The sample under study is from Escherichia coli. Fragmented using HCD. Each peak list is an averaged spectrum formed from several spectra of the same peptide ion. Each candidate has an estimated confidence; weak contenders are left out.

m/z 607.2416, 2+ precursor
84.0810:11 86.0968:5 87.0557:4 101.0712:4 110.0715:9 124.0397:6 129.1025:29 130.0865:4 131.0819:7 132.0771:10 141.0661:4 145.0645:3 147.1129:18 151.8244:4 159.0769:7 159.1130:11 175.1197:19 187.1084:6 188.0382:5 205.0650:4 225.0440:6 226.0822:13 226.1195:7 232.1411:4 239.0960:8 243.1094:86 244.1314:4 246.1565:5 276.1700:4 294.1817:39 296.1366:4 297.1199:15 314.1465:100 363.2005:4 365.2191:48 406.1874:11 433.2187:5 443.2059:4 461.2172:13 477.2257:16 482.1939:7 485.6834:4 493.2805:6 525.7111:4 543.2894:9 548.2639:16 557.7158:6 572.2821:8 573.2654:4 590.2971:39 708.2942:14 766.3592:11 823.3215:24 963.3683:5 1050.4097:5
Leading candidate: VSGM[Oxidation]DC[Carbamidomethyl]AAC[Carbamidomethyl]AR (secure, 99%)
Molecular formula: C44H76N16O18S3 | Monoisotopic mass: 1212.4686 Da | Share of listed intensity explained: 22% | Bonds covered: 10 of 10 | Organism: Escherichia coli | Residues whose order the peaks leave open: none
Peak assignments: y1 at 175.1197, y2 at 246.1565, y3 at 406.1874, y4 at 477.2257, y5 at 548.2639, y6 at 708.2942, y7 at 823.3215, y8(2+) at 485.6834, y10(2+) at 557.7158, b2 at 187.1084, b3 at 244.1314, y9-CH4SO at 963.3683, y10-CH4SO at 1050.4097, y10-CH4SO(2+) at 525.7111, b3-H2O at 226.1195, a2 at 159.1130